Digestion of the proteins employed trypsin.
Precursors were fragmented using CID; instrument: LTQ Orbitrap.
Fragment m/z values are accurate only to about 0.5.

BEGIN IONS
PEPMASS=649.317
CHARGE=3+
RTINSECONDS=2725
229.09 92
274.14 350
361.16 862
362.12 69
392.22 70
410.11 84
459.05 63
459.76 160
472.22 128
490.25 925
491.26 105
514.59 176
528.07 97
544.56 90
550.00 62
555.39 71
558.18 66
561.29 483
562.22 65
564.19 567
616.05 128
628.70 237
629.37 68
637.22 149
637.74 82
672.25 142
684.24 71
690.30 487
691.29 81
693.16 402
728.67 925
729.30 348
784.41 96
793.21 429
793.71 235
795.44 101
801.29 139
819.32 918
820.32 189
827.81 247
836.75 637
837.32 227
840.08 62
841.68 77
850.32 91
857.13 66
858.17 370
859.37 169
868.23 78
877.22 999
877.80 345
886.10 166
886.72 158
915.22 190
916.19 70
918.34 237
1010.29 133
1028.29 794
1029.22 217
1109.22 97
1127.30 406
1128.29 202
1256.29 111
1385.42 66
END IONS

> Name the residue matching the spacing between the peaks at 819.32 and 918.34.
The step is 99.02; valine (V) has residue mass 99.07 and matches it.

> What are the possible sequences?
{"LDQSGDLEGLVEEAESVR": "99%"}

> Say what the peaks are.
274.14 → y2
361.16 → y3
490.25 → y4
561.29 → y5
690.30 → y6
819.32 → y7
410.11 → y7 2+
918.34 → y8
459.76 → y8 2+
544.56 → y10 2+
795.44 → y15 2+
229.09 → b2
729.30 → b7
915.22 → b9
1028.29 → b10
514.59 → b10 2+
564.19 → b11 2+
628.70 → b12 2+
693.16 → b13 2+
728.67 → b14 2+
793.21 → b15 2+
836.75 → b16 2+
886.72 → b17 2+
472.22 → y4-H2O
672.25 → y6-H2O
801.29 → y7-H2O
850.32 → y16-H2O 2+
555.39 → b11-H2O 2+
684.24 → b13-H2O 2+
784.41 → b15-H2O 2+
827.81 → b16-H2O 2+
362.12 → y3 iso1
491.26 → y4 iso1
562.22 → y5 iso1
691.29 → y6 iso1
820.32 → y7 iso1
916.19 → b9 iso1
1029.22 → b10 iso1

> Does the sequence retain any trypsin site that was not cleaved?
Count: 0.

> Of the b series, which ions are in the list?
b2, b7, b9, b10, b11, b12, b13, b14, b15, b16 and b17.